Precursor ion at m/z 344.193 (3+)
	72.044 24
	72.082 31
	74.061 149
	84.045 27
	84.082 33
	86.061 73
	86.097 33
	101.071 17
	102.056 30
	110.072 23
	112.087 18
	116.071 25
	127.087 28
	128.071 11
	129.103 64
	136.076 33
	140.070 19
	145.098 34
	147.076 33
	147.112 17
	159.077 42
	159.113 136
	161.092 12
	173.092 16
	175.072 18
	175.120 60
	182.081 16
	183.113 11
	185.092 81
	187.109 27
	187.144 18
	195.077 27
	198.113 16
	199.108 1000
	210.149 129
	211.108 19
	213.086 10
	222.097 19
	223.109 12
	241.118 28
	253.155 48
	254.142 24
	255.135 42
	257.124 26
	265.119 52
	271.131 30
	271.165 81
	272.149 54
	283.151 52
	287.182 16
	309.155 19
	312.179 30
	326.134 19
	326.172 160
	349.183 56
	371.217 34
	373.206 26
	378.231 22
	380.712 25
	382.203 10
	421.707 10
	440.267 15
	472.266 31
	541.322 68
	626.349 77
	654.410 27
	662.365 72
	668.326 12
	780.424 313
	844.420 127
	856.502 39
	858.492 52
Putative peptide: SSTTLTKHR
Chance of being right: 0.90
Alternative assignments: nothing close
Modified residues: none
Intensity explained: 16%
Backbone bonds with an ion: 7 of 8
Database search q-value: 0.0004
Protein match: Zinc finger protein 721 (ZNF721, Q8TF20)
Precursor neutral mass: 1029.557 Da
Stretches of unproven order: T6-K7
Fragment ions: 74.061 [Imm-T], 271.165 [y(4)++], 541.322 [y(4)], 175.120 [y(1)], 856.502 [y(7)], 84.082 [Imm-K-NH3], 147.076 [a(2)], 86.097 [Imm-L/I], 472.266 [y(8)++], 312.179 [y(2)], 654.410 [y(5)], 110.072 [Imm-H], 378.231 [y(6)++], 112.087 [Imm-R-NH3], 175.072 [b(2)]

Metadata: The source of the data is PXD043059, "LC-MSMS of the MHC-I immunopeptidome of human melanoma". Organism of origin: Homo sapiens. Recorded for this sample: extract: MHC class I immunoprecipitated peptides. The peptides under study were measured in the absence of a protease digestion step. Tandem mass spectra were obtained on orbitrap.